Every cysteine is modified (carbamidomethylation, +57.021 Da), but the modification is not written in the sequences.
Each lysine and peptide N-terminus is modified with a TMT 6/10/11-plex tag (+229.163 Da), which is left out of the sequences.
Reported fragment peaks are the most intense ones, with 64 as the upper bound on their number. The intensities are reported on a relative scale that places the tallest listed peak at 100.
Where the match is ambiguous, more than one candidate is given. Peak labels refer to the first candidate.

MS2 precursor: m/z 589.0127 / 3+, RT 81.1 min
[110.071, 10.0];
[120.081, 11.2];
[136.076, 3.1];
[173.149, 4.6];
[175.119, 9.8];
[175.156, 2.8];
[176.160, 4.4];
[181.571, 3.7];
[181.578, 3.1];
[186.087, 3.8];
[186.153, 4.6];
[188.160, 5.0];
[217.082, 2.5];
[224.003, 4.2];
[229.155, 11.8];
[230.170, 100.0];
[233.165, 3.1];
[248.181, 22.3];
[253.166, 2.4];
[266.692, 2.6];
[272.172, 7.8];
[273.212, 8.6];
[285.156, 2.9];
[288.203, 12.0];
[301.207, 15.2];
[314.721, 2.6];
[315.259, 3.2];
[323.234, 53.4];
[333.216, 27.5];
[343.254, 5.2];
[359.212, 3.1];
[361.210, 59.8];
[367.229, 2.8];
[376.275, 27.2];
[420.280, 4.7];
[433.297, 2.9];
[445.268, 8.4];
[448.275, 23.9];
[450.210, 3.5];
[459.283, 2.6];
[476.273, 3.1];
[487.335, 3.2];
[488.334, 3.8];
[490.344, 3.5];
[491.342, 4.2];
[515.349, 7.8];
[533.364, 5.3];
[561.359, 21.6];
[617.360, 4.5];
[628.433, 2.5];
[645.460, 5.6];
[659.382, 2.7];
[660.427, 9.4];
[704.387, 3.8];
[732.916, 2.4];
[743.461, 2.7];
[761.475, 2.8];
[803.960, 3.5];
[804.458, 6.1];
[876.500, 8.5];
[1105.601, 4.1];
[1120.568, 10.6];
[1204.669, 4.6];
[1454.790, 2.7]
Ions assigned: 376.275 (y1) | 266.692 (y2++) | 645.460 (y3) | 323.234 (y3++) | 445.268 (y5++) | 1105.601 (y7) | 1204.669 (y8) | 659.382 (y9++) | 732.916 (y10++) | 301.207 (b1) | 448.275 (b2) | 561.359 (b3) | 660.427 (b4) | 761.475 (b5) | 876.500 (b6) | 1120.568 (b8) | 515.349 (y2-NH3) | 628.433 (y3-NH3) | 314.721 (y3-NH3++) | 743.461 (b5-H2O) | 273.212 (a1) | 420.280 (a2) | 533.364 (a3) | 217.082 (int. TD) | 120.081 (Imm-F) | 230.170 (tag ion)
Likeliest peptide: AFIVTDEDIRK 0.99
Molecular formula: C74[13C]8H135N17[15N]2O23 | Cleavages seen: 9 of 10 | Organism: Mus musculus | Residues the ladder does not order: E7-D8

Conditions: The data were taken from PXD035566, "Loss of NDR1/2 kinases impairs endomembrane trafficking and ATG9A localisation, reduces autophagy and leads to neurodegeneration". Sample from Mus musculus. Sample conditions: strain: C57BL/6J background; material: hippocampus; time: postnatal day 20; extract: total proteome (phospho-enrichment flow-through), high-pH reversed-phase fraction; tmt mix: 5 control and 5 Ndr1/2 double knockout hippocampi; fraction: high-pH fraction 4. Digest: trypsin. Instrument: Orbitrap Eclipse, HCD.